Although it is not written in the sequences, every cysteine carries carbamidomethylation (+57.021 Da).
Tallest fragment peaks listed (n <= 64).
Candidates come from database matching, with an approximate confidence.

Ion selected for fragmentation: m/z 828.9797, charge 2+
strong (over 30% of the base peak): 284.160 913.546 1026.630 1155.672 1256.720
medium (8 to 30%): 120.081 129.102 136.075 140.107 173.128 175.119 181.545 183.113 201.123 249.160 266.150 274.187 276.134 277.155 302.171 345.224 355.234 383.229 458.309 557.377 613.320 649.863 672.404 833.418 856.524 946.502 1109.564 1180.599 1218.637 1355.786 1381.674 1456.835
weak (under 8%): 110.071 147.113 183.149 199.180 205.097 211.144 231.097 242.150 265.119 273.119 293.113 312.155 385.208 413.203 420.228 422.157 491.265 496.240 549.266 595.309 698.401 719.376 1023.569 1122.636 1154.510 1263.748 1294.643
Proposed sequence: VTTVTEIGK[+56.0262]DVIGLR (90%)
Mods: propionylation on K9 | Molecular formula: C73H129N19O24 | Source protein: Coatomer subunit alpha (COPA, P53621) | Protein positions: 1203-1217 | Organism: Homo sapiens
Assignments: 175.12: y(1); 345.22: y(3); 458.31: y(4); 557.38: y(5); 672.40: y(6); 856.52: y(7); 913.55: y(8); 1026.63: y(9); 1155.67: y(10); 1256.72: y(11); 1355.79: y(12); 1456.84: y(13); 201.12: b(2); 302.17: b(3); 183.11: b(2)-H2O; 284.16: b(3)-H2O; 383.23: b(4)-H2O; 613.32: b(6)-H2O; 173.13: a(2); 231.10: int(TE); 242.15: int(GK[+56.0262]); 355.23: int(IGK[+56.0262]); 385.21: int(DVIG)

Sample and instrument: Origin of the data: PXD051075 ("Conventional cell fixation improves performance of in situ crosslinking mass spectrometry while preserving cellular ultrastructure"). Species in the dataset: Escherichia coli and Homo sapiens. Experimental condition: strain: A549; material: cells; treatment: 4% formaldehyde fixation; dose: 1 mM labeling reagent; time: 30 min labeling; medium: Ham's F-12K with 10% FBS. The digest was prepared with trypsin. Instrument: Orbitrap Eclipse; fragmentation: HCD.